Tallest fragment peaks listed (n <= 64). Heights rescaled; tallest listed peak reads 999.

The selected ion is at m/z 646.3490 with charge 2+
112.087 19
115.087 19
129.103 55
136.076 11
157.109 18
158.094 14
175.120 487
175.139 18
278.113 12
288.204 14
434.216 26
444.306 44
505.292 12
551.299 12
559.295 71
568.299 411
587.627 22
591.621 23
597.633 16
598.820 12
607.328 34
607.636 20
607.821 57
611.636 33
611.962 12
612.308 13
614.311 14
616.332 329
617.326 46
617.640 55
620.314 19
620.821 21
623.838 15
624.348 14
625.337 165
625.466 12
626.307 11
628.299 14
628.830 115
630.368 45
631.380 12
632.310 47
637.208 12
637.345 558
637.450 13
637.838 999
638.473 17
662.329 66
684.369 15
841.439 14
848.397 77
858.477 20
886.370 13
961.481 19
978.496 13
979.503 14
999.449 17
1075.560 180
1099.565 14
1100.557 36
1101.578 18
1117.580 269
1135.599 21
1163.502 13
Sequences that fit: none found
Precursor neutral mass: 1290.683 Da

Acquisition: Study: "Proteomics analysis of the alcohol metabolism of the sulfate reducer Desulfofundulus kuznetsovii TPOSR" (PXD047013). Sample source (organism): Desulfofundulus sp. TPOSR. Cell pellets sonicated in Tris-HCl, reduced (DTT), denatured (urea), alkylated (acrylamide), protein aggregation capture on magnetic beads, trypsin digestion, C8 cleanup; nanoLC C18 50 min gradient, Orbitrap Exploris 480 MS/MS, label-free quantification. The digesting enzyme was trypsin. Peptides were fragmented with HCD and the spectra were recorded on Orbitrap Exploris 480.